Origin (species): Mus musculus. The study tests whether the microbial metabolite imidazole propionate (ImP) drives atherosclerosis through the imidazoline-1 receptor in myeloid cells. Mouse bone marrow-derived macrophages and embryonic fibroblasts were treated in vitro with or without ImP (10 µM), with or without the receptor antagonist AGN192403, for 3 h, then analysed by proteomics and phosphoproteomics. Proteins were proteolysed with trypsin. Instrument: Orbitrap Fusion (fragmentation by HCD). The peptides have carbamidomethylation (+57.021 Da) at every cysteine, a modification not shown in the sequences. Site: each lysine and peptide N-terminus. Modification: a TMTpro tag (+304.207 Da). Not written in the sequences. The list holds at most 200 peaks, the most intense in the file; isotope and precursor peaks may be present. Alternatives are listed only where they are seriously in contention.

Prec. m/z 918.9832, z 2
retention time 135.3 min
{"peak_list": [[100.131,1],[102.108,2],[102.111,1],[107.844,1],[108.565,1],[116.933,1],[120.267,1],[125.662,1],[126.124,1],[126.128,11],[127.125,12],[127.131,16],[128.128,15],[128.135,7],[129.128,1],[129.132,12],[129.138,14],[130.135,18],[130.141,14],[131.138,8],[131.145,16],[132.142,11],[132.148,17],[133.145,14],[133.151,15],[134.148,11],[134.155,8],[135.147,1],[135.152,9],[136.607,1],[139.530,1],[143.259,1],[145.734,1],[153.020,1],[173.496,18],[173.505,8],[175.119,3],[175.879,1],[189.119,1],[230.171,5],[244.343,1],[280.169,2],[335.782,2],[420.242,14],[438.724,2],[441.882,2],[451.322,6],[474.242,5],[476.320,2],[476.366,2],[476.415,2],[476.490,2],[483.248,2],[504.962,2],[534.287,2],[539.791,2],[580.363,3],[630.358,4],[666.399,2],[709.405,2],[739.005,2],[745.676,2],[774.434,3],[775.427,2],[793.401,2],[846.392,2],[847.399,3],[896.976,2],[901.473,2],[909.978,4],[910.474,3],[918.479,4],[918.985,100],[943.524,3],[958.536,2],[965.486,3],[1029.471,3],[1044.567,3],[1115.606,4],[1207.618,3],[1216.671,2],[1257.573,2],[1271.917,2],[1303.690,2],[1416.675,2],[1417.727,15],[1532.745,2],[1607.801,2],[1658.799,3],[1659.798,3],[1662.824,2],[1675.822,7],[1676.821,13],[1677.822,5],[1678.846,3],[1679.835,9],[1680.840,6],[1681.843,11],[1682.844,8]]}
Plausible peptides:
  DNSTATALEVVAGER, probability 99%
Mass error: -1.7 ppm; Intensity explained: 67%; Protein match: Structural maintenance of chromosomes protein 2 (Smc2, Q8CG48); Taxon: Mus musculus; Observed mass: 1835.952 Da; Stretches of unproven order: L8-E9, V10-E14
Peak identities: [(126.124, "tag reporter"), (126.128, "tag reporter"), (127.125, "tag reporter"), (127.131, "tag reporter"), (128.128, "tag reporter"), (128.135, "tag reporter"), (129.128, "tag reporter"), (129.132, "tag reporter"), (129.138, "tag reporter"), (130.135, "tag reporter"), (130.141, "tag reporter"), (131.138, "tag reporter"), (131.145, "tag reporter"), (132.142, "tag reporter"), (132.148, "tag reporter"), (133.145, "tag reporter"), (133.151, "tag reporter"), (134.148, "tag reporter"), (134.155, "tag reporter"), (135.147, "tag reporter"), (135.152, "tag reporter"), (175.119, "y(1)"), (420.242, "b(1)"), (534.287, "b(2)"), (630.358, "y(6)"), (793.401, "b(5)"), (909.978, "parent-H2O++"), (910.474, "parent-H2O++ iso1"), (918.985, "parent++"), (943.524, "y(9)"), (965.486, "b(7)"), (1044.567, "y(10)"), (1115.606, "y(11)"), (1207.618, "b(9)"), (1216.671, "y(12)"), (1303.690, "y(13)"), (1417.727, "y(14)")]